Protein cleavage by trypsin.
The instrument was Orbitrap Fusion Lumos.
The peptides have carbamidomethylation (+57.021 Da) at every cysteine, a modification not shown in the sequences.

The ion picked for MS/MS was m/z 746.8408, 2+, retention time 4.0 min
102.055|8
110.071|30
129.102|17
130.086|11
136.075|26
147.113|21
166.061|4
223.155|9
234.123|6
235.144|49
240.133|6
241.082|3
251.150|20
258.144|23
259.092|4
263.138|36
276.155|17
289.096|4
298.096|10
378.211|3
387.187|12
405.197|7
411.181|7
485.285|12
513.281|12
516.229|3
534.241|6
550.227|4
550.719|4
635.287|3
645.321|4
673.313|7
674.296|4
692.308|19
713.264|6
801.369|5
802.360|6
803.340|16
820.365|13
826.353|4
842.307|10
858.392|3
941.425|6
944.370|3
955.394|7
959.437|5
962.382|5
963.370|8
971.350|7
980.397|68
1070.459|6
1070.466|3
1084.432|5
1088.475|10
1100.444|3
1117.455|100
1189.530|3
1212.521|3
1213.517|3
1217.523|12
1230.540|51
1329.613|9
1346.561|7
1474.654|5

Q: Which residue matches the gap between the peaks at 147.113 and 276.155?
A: Difference 129.042, in line with glutamate (E) (residue mass 129.043).

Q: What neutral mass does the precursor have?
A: Computed: 1491.667 Da. Method: (m/z − 1.00728) × 2.

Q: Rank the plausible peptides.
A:
1) YVLHCQGTEEEK (firm)

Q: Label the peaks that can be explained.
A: y9 at 1117.455, y8 at 980.397, y10 at 1230.540, a2 at 235.144, b2 at 263.138, imm. H at 110.071, imm. Y at 136.075, y2-H2O at 258.144, y1 at 147.113, internal LH at 251.150, y6 at 692.308, y1-H2O at 129.102, y2 at 276.155, y7-NH3 at 803.340, y7 at 820.365, b4 at 513.281, y3-H2O at 387.187, a4 at 485.285, b10 at 1217.523, y1-NH3 at 130.086, b9 at 1088.475, internal HC at 298.096, internal LH-CO at 223.155, y11 at 1329.613, imm. E at 102.055, y8-NH3 at 963.370, y3 at 405.197, b5 at 673.313, b11 at 1346.561, internal LHC at 411.181, b8-H2O at 941.425, y7-H2O at 802.360, y4 at 534.241, b8 at 959.437, b6 at 801.369, y8-H2O at 962.382, internal CQ at 289.096, y9-H2O 2+ at 550.227, y6-H2O at 674.296, internal EE at 259.092, a5 at 645.321, y9-NH3 2+ at 550.719, y5 at 635.287, b9-H2O at 1070.466, y10-NH3 at 1213.517, y4-H2O at 516.229, y10-H2O at 1212.521, internal EE-H2O at 241.082, b7 at 858.392, a10 at 1189.530

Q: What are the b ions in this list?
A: b2, b4, b5, b6, b7, b8, b9, b10 and b11.